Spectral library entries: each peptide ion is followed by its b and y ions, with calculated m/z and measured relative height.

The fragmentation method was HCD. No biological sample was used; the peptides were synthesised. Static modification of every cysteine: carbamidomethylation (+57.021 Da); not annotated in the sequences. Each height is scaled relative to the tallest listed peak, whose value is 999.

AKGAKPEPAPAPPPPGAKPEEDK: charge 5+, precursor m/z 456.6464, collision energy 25
147.11	17	y1
200.14	5	b2
257.16	2	b3
262.14	29	y2
284.16	2	b9+++
309.14	3	y5++
316.52	5	b10+++
328.20	2	b4
340.19	5	b11+++
356.52	20	y10+++
372.55	34	b12+++
388.87	20	y11+++
391.18	5	y3
404.90	3	b13+++
421.22	71	y12+++
425.74	53	b9++
437.22	21	y8++
474.27	24	b10++
485.75	433	y9++
509.79	999	b11++
533.28	5	y16+++
534.27	305	y10++
558.31	45	b12++
582.80	112	y11++
606.84	6	b13++
617.28	31	y5
631.32	27	y12++
745.37	4	y6
816.41	3	y7
873.43	14	y8
970.48	16	y9
1067.54	3	y10

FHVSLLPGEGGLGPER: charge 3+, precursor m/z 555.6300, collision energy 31
175.12	98	y1
201.11	20	y3++
229.62	21	y4++
285.13	176	b2
286.16	53	y5++
304.16	6	y2
384.20	161	b3
397.73	10	b7++
401.21	216	y3
458.24	923	y4
471.24	64	b4
484.74	999	y10++
490.76	10	b9++
519.27	33	b10++
541.29	21	y11++
547.79	29	b11++
571.32	157	y5
584.32	319	b5
628.34	227	y6
681.36	6	b14++
685.36	711	y7
697.40	840	b6
814.41	159	y8
851.48	75	b8
871.43	404	y9
968.48	221	y10
980.52	25	b9
1037.54	9	b10
1094.56	147	b11

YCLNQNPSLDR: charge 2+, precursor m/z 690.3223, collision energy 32
175.12	297	y1
290.15	91	y2
324.10	919	b2
437.19	113	b3
490.26	118	y4
587.31	926	y5
701.36	525	y6
829.42	335	y7
943.46	853	y8
1056.54	999	y9
1216.57	113	y10

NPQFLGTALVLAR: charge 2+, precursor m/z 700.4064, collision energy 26
175.12	43	y1
212.10	98	b2
246.16	70	y2
340.16	349	b3
359.24	147	y3
457.30	8	y9++
458.31	102	y4
487.23	292	b4
530.83	8	y10++
571.39	129	y5
594.86	84	y11++
600.31	202	b5
642.43	184	y6
643.39	647	y12++
657.34	40	b6
743.48	166	y7
758.38	23	b7
800.50	999	y8
829.42	21	b8
913.58	630	y9
942.50	20	b9
1041.57	21	b10
1060.65	495	y10
1154.66	7	b11
1188.71	109	y11
1225.69	3	b12

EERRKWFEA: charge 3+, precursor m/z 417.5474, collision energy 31
219.10	20	y2
259.09	9	b2
286.15	62	b4++
350.20	144	b5++
415.19	14	b3
443.24	432	b6++
496.77	36	y7++
516.77	720	b7++
561.30	29	y8++
571.29	49	b4
581.29	999	b8++
699.39	11	b5
885.47	19	b6

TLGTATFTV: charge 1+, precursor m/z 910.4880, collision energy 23
215.14	32	b2
219.13	106	y2
272.16	28	b3
366.20	80	y3
373.21	100	b4
444.25	382	b5
467.25	193	y4
538.29	178	y5
545.29	500	b6
639.33	109	y6
692.36	999	b7
696.36	503	y7
793.41	667	b8
809.44	30	y8